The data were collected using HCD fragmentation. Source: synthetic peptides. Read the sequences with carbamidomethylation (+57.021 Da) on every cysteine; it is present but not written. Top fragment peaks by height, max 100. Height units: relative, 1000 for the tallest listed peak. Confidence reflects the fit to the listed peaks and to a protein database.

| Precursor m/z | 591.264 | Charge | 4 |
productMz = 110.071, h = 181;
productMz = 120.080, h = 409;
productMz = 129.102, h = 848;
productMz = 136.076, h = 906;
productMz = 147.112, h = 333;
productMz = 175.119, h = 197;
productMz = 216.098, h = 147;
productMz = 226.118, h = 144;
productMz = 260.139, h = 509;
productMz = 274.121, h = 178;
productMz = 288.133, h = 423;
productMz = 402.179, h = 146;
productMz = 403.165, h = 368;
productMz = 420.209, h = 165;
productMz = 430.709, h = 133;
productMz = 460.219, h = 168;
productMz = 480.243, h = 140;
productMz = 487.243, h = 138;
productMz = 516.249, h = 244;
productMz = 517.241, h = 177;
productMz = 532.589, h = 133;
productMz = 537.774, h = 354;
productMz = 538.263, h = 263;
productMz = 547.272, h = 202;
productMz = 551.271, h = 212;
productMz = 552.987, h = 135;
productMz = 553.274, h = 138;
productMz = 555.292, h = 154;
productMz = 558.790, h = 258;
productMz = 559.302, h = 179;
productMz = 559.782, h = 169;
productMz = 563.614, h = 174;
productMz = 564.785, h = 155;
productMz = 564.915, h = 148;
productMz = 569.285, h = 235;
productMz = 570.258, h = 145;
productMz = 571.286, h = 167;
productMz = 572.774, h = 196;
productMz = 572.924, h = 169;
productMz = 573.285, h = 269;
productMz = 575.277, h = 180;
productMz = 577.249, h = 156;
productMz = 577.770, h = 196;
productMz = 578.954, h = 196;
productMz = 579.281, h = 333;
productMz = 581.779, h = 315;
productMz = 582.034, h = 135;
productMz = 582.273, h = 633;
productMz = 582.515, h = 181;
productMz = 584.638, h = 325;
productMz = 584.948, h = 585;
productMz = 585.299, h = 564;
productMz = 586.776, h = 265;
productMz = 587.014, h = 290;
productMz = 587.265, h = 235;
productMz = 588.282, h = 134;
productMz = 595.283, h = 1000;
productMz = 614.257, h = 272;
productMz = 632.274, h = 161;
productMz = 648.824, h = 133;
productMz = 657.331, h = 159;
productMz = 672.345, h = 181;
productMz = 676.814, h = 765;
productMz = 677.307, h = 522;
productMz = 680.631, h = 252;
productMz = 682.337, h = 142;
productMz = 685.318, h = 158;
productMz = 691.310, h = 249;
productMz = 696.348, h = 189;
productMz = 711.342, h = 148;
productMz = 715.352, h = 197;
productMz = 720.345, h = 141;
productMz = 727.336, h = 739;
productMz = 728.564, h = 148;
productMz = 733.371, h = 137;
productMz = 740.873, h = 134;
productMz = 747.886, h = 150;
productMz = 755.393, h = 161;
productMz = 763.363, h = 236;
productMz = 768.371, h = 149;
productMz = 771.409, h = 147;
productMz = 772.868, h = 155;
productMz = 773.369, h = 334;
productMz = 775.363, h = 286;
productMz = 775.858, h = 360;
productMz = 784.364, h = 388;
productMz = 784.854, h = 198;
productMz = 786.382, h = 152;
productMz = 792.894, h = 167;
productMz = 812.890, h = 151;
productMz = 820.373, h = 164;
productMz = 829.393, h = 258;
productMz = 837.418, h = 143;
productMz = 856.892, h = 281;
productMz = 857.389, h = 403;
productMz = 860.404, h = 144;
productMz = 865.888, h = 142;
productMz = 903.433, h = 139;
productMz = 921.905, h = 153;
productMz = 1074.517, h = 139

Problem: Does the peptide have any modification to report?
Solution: None to report.

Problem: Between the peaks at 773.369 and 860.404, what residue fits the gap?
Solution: Delta = 87.035; match: serine (S) (residue mass 87.032).

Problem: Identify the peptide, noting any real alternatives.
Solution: TWNTEYNTYDTISSKNHCK (99%)

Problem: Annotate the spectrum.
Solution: 110.071 imm. H; 129.102 y(1)-H2O; 136.076 imm. Y; 147.112 y(1); 260.139 a(2); 288.133 b(2); 402.179 b(3); 430.709 y(7)²⁺; 487.243 y(8)²⁺; 537.774 y(9)²⁺; 586.776 y(10)-NH3²⁺; 587.014 p-NH3⁴⁺; 587.265 p-NH3⁴⁺ 13C; 595.283 y(10)²⁺; 614.257 b(5)-H2O; 632.274 b(5); 676.814 y(11)²⁺; 727.336 y(12)²⁺; 773.369 y(6); 775.363 y(13)-H2O²⁺; 775.858 y(13)-NH3²⁺; 784.364 y(13)²⁺; 856.892 y(14)-H2O²⁺; 857.389 y(14)-NH3²⁺; 860.404 y(7); 865.888 y(14)²⁺; 921.905 y(15)-NH3²⁺; 1074.517 y(9)

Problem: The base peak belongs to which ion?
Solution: You are looking at y(10)²⁺ at m/z 595.283, which corresponds to the last 10 residues (DTISSKNHCK), charge 2+.

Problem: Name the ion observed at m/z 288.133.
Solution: The ion at m/z 288.133 is b(2), corresponding to the first 2 residues (TW), charge 1+.